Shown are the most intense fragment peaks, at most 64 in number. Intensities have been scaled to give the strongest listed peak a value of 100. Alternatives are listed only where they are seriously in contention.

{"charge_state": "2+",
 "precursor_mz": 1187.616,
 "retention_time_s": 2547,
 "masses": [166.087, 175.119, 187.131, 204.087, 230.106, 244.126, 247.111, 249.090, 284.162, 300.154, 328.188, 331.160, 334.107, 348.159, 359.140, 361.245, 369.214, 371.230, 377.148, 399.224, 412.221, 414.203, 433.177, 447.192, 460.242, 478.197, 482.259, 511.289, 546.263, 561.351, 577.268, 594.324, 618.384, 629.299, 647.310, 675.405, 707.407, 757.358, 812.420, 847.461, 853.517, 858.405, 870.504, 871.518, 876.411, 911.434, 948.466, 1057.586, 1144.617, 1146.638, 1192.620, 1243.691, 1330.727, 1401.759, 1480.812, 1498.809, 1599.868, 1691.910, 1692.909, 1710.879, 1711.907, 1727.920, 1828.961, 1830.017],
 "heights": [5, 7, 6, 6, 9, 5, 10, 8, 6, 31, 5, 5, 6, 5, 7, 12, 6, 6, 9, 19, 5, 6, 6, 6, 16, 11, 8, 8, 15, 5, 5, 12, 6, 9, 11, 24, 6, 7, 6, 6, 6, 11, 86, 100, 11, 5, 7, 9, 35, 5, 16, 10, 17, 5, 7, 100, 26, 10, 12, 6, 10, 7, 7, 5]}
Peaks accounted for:
361.245: y3 +TIK
561.351: y5 +TV
618.384: y6 +G
675.405: y7 +G
871.518: y9 +PV
1057.586: y10 +E[+57.0215]
1144.617: y11 +S
1243.691: y12 +V
1330.727: y13 +S
1401.759: y14 +A
1498.809: y15 +P
1599.868: y16 +T
1727.920: y17 +Q
1828.961: y18 +T
300.154: b3 +ADI
399.224: b4 +V
546.263: b5 +M[+15.9949]
647.310: b6 +T
876.411: b8 +QT
853.517: y9-H2O
1480.812: y15-H2O
1710.879: y17-NH3
482.259: b5-CH4SO
629.299: b6-H2O
757.358: b7-H2O
812.420: b8-CH4SO
858.405: b8-H2O
371.230: a4
247.111: int VM[+15.9949]
249.090: int M[+15.9949]T
328.188: int DIV
331.160: int TQT
348.159: int VM[+15.9949]T
359.140: int M[+15.9949]TQ-H2O
377.148: int M[+15.9949]TQ
412.221: int PVGGT
478.197: int M[+15.9949]TQT
511.289: int PVGGTV
Suggested sequence: ADIVM[+15.9949]TQTPASVSE[+57.0215]PVGGTVTIK, probability 0.90
PTMs: oxidation on M5 and carbamidomethylation on E14 | Formula: C101H172N26O37S | Theoretical neutral mass: 2373.2097 Da | Backbone bonds with an ion: 16 of 22 | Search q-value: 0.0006 | Residues whose order the peaks leave open: A1-I3, P15-V16, T19-V20, T21-K23

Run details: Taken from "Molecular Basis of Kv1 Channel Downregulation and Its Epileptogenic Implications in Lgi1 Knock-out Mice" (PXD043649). The sample is from Mus musculus. Sample details: extract: anti-Kv1.2 immunoprecipitate (CHAPS-solubilised). Digest: trypsin. Acquisition instrument: Q Exactive.